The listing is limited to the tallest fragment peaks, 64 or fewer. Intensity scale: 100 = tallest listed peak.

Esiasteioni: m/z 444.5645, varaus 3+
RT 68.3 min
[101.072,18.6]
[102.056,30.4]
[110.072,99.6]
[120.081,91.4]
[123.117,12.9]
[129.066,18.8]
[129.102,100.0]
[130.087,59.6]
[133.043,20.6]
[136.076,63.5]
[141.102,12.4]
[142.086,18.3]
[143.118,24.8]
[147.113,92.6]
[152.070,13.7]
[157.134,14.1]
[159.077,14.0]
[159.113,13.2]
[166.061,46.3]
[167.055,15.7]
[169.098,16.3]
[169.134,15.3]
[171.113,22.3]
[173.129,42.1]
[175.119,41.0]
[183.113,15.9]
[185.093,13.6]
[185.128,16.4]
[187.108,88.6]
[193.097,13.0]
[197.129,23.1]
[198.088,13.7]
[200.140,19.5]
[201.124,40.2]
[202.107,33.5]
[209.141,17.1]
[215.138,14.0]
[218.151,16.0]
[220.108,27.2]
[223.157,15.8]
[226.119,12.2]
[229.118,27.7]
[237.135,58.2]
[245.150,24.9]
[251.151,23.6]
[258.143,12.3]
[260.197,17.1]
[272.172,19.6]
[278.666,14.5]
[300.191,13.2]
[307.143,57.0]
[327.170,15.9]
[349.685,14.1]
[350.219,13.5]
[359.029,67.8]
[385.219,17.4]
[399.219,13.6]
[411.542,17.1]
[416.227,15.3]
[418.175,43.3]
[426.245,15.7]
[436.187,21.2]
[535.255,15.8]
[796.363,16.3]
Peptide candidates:
1. VHLK(+58.01)FNVEC(+57.02)K - 75%
Precursor neutral mass: 1330.672 Da
Fragment annotation: {"147.113": "y1", "307.143": "y2", "436.187": "y3", "535.255": "y4", "796.363": "y6", "411.542": "y9+++", "237.135": "b2", "350.219": "b3", "399.219": "b6++", "129.102": "y1-H2O", "130.087": "y1-NH3", "418.175": "y3-H2O", "209.141": "a2", "102.056": "imm. E", "110.072": "imm. H", "120.081": "imm. F", "133.043": "imm. C(cam)"}

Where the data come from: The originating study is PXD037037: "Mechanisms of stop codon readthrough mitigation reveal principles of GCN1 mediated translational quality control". The study's record names Caenorhabditis elegans and Homo sapiens. Peptides were generated by digestion with trypsin. The instrument was Q Exactive HF, and the fragmentation method was HCD.